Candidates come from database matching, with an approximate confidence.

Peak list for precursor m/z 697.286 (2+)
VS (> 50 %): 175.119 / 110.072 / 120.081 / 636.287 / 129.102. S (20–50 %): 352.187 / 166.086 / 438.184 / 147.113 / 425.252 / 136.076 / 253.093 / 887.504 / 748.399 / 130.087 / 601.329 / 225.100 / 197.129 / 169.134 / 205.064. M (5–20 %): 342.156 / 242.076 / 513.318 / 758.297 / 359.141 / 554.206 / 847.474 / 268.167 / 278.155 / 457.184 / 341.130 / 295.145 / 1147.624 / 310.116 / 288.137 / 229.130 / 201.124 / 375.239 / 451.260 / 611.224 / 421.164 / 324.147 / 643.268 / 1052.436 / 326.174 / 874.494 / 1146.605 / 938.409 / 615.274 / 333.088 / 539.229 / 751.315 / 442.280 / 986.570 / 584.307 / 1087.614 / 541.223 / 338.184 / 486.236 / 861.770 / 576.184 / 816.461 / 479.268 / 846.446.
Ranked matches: {"FGHDWDPTC(+57.02)MK": 0.99}
Modified residues: carbamidomethylation on C9; Chemical formula: C61H84N16O18S2; Calculated mass: 1392.5591 Da; Share of listed intensity explained: 43%; Bond coverage: 8 of 10; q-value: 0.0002; From protein: Thioredoxin-like protein 4A (Txnl4a, P83877); Protein positions: 30-40; Protein's organism: Mus musculus; Measured neutral mass: 1392.557 Da; Stretches of unproven order: F1-H3
Marked peaks: 110.072 immonium H | 120.081 immonium F | 129.102 y1-H2O | 130.087 y1-NH3 | 147.113 y1 | 278.155 y2 | 310.116 GHD internal | 324.147 b3-H2O | 341.130 PTC(+57.02)-H2O internal | 342.156 b3 | 359.141 PTC(+57.02) internal | 421.164 y3-NH3 | 438.184 y3 | 457.184 b4 | 539.229 y4 | 615.274 a5 | 636.287 y5 | 643.268 b5 | 751.315 y6 | 758.297 b6 | 1052.436 y8

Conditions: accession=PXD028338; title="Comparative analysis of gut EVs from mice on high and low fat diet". Biological source: Mus musculus. Recorded for this sample: material: small intestine-derived extracellular vesicles; treatment: high-fat diet; extract: ultracentrifugation and sucrose cushion EV pellet. Enzyme: trypsin. For these measurements the instrument was Q Exactive HF.